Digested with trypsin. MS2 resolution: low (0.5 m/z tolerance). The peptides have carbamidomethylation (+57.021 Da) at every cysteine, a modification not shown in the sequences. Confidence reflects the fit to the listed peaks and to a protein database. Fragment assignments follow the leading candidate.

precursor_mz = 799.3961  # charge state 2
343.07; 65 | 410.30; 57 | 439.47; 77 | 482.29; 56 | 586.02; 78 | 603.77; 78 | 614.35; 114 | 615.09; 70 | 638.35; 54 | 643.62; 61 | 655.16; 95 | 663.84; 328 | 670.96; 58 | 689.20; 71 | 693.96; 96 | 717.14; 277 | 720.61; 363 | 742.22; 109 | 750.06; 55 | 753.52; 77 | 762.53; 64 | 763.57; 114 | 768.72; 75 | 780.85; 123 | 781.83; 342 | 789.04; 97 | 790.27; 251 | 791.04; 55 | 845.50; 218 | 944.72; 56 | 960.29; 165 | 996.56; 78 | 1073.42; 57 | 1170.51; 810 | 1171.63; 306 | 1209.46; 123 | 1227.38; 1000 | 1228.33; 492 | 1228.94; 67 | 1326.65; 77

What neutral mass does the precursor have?
It comes to 1596.778 Da, via (m/z − 1.00728) × 2.

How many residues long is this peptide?
15 amino acid residues.

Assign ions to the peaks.
439.47: y3 +TYR
717.14: y5 +DY
845.50: y7 +GA
960.29: y8 +D
1073.42: y9 +I
1170.51: y10 +P
586.02: y10^2+
1227.38: y11 +G
614.35: y11^2+
1326.65: y12 +V
663.84: y12^2+
720.61: y13^2+ +L
638.35: b7
753.52: b8 +D
996.56: b11 +GAD
1209.46: y11-18
410.30: b5-18
343.07: a4
790.27: prec-18^2+
1171.63: y10 isotope
1228.33: y11 isotope

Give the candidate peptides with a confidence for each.
SALVGPIDGADYTYR (0.99)

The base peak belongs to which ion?
The ion y11 gives the peak at m/z 1227.38; it corresponds to the last 11 residues (GPIDGADYTYR), charge 1+.

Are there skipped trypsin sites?
No, none.